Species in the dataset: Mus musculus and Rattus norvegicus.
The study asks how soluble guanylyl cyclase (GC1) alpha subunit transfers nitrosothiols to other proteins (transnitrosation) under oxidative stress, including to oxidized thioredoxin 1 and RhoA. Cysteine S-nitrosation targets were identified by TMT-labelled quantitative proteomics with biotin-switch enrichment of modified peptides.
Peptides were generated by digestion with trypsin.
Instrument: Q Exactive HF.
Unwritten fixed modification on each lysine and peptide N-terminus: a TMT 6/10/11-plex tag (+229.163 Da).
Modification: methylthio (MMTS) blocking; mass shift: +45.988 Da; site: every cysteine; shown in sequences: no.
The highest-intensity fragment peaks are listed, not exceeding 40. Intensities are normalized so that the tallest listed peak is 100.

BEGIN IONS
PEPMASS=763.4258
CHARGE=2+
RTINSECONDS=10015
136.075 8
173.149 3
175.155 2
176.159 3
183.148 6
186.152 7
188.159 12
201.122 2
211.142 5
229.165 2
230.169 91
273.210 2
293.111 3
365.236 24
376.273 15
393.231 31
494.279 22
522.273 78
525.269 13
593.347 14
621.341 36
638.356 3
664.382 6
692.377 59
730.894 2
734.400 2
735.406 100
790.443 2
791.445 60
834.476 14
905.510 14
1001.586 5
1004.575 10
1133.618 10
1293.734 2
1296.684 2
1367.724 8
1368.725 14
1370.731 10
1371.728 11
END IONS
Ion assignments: y1 at 376.273 | y2 at 525.269 | y3 at 638.356 | y4 at 735.406 | y5 at 834.476 | y6 at 905.510 | y7 at 1004.575 | y8 at 1133.618 | b1 at 393.231 | b2 at 522.273 | b3 at 621.341 | b4 at 692.377 | b5 at 791.445 | b7 at 1001.586 | a1 at 365.236 | a2 at 494.279 | a3 at 593.347 | a4 at 664.382 | int. PL-CO at 183.148 | int. PL at 211.142 | immonium Y at 136.075 | tag ion at 230.169
Ranking:
1. YEVAVPLCK: 0.99
Mods: only the fixed ones | Share of listed intensity explained: 88% | Bond coverage: 8 of 8 | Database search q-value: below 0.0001 | Order not fixed by the main ion series: none